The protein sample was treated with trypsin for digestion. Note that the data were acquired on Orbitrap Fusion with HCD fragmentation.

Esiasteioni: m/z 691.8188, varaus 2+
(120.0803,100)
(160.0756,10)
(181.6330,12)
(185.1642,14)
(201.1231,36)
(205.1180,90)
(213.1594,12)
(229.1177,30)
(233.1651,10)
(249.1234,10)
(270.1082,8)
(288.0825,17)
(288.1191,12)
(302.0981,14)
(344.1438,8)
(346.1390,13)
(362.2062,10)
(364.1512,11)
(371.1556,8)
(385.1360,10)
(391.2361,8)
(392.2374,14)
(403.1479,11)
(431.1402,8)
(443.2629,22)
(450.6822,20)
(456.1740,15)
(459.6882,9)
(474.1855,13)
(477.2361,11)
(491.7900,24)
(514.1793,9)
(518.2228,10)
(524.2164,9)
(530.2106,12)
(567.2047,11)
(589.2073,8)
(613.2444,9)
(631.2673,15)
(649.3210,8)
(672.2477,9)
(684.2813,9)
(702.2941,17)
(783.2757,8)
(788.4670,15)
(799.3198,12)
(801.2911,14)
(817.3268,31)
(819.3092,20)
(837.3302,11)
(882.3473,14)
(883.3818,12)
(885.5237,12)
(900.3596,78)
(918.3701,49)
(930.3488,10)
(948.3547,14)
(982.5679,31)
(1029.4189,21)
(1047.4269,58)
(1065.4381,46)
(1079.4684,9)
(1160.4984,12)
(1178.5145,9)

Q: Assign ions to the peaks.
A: 205.1180 y2 | 229.1177 b2 | 344.1438 b3 | 530.2106 b5 | 631.2673 b6 | 702.2941 b7 | 817.3268 b8 | 918.3701 b9 | 1065.4381 b10 | 1178.5145 b11 | 613.2444 b6-H2O | 684.2813 b7-H2O | 799.3198 b8-H2O | 900.3596 b9-H2O | 1047.4269 b10-H2O | 1160.4984 b11-H2O | 201.1231 a2 | 185.1642 int. IV-CO | 213.1594 int. IV | 249.1234 int. TF | 270.1082 int. GET-H2O | 288.1191 int. GET | 302.0981 int. EDG | 346.1390 int. DTF-H2O | 362.2062 int. TFI | 364.1512 int. DTF | 403.1479 int. DGET | 431.1402 int. EDGE | 477.2361 int. DTFI | 120.0803 immonium F

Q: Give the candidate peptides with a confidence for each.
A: VEDGETADTFIVS
Probability correct: 99%
Other contenders: none